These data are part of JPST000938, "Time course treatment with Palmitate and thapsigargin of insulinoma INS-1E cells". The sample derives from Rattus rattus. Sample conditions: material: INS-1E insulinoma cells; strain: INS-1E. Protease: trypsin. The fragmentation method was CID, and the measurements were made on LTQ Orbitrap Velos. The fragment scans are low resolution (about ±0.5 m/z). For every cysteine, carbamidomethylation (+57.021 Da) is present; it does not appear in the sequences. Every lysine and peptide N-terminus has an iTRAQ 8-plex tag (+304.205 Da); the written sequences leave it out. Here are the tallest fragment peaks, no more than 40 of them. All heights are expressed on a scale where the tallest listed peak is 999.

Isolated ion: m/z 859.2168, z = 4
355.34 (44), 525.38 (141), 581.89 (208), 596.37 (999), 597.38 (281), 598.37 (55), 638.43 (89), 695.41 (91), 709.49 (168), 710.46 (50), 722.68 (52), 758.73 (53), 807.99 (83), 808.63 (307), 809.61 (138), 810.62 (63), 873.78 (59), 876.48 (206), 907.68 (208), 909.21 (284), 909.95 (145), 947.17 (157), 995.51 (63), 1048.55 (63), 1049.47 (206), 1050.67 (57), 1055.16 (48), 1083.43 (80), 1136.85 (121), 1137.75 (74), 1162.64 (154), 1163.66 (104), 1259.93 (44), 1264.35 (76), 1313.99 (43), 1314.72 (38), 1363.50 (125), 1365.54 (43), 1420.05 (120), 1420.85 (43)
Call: GYLGPEQLP[+15.9949]DCLKGCDVVVIPAGVPR (confidence 35%)
Marked peaks:
- 596.37: y6
- 709.49: y7
- 355.34: y7^2
- 808.63: y8
- 907.68: y9
- 1136.85: y18^2
- 525.38: b2
- 638.43: b3
- 695.41: b4
- 1049.47: b7
- 1162.64: b8
- 581.89: b8^2
- 1048.55: b13^2
- 1264.35: b17^2
- 1313.99: b18^2
- 1363.50: b19^2
- 1420.05: b20^2
- 597.38: y6 isotope
- 710.46: y7 isotope
- 809.61: y8 isotope
- 1163.66: b8 isotope